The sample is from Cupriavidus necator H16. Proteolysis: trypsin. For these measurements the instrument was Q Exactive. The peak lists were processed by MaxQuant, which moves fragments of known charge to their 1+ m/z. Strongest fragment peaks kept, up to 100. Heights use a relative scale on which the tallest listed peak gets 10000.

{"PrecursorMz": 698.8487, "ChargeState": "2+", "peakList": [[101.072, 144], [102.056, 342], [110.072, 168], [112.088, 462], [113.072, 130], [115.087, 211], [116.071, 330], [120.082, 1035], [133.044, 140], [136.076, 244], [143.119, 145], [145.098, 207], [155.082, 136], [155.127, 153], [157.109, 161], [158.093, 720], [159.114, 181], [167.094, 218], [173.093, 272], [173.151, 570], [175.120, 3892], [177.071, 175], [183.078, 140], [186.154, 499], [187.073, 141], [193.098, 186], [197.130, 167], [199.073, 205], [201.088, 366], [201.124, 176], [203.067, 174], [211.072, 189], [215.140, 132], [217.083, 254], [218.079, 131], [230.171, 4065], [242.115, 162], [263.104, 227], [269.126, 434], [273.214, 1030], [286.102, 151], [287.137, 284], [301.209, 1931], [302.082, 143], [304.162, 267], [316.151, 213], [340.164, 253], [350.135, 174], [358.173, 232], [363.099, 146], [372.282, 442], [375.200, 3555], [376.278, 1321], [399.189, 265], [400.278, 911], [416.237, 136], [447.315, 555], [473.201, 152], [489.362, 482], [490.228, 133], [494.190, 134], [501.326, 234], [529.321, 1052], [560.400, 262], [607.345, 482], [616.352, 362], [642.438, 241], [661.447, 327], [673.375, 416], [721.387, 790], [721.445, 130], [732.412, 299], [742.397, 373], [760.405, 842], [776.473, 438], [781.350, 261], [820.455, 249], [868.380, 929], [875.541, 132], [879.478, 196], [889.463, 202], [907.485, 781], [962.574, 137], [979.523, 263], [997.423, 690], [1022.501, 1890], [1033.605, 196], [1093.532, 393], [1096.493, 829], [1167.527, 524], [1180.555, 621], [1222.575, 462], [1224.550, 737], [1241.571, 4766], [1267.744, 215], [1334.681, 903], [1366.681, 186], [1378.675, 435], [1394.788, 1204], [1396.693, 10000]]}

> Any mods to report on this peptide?
Yes, report a TMT 6/10/11-plex tag on the N-terminus.

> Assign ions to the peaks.
102.056 → immonium E
112.088 → immonium R-NH3
120.082 → immonium F
157.109 → y1-H2O
158.093 → y1-NH3
175.120 → y1
230.171 → tag ion
273.214 → a1
287.137 → y2-NH3
301.209 → b1
304.162 → y2
316.151 → int. VES
350.135 → int. SFD
358.173 → y3-NH3
372.282 → a2
375.200 → y3
400.278 → b2
473.201 → y4-NH3
490.228 → y4
501.326 → a3
529.321 → b3
616.352 → b4
673.375 → b5
732.412 → a6
742.397 → b6-H2O
760.405 → b6
781.350 → y7
868.380 → y8
879.478 → a7
889.463 → b7-H2O
907.485 → b7
997.423 → y9
1022.501 → b8
1093.532 → b9
1096.493 → y10
1222.575 → b10
1396.693 → precursor

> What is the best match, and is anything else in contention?
1. [TMT6plex]-AVESGSFDAER, probability 99%

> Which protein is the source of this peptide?
Phosphoribosyltransferase (H16_B0050, Q0K568), residues 103 to 113.

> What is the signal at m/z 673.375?
It is b5 at m/z 673.375: the first 5 residues (AVESG), charge 1+.

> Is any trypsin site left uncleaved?
Missed cleavages: none.